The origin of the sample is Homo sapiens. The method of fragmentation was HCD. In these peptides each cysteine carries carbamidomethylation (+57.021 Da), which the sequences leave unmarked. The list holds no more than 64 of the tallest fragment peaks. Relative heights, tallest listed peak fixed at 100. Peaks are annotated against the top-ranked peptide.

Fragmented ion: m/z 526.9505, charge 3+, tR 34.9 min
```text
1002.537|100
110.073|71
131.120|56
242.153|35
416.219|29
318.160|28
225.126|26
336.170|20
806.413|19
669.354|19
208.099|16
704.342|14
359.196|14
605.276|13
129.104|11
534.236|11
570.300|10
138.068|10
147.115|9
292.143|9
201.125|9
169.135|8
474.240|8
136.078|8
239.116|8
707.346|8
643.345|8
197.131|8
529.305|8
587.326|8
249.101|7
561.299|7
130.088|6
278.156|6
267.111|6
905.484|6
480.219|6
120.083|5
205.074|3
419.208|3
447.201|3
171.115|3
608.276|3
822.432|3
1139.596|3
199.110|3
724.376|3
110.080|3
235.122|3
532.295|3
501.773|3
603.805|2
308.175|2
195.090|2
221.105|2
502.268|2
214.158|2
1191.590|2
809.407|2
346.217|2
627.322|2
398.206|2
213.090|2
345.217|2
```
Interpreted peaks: 110.073 [imm H], 129.104 [y1-H2O], 130.088 [y1-NH3], 136.078 [imm Y], 147.115 [y1], 169.135 [int PV-CO], 171.115 [int IG], 197.131 [int PV], 199.110 [int PT], 213.090 [int PD], 214.158 [a2], 221.105 [int TH-H2O], 225.126 [b2-NH3], 235.122 [int HP], 239.116 [int TH], 242.153 [b2], 318.160 [int PTH-H2O], 336.170 [int PTH], 359.196 [y3], 398.206 [y4-H2O], 416.219 [y4], 474.240 [int PVYN], 501.773 [y9^2], 529.305 [y5], 532.295 [int PTHPV], 561.299 [y10-H2O^2], 570.300 [y10^2], 587.326 [int PVYNI], 643.345 [y6], 669.354 [y12^2], 724.376 [y13-H2O^2], 806.413 [y7], 905.484 [y8], 1002.537 [y9], 1139.596 [y10]
Possible peptides:
1) LQPTHPVYNIGPDK, 99%
Elemental formula: C72H111N19O21; Share of listed intensity explained: 70%; Cleavages seen: 10 of 13; Protein: Protein farnesyltransferase subunit beta (FNTB, P49356); Position in protein: 394-407; Organism: Homo sapiens; Measured neutral mass: 1577.830 Da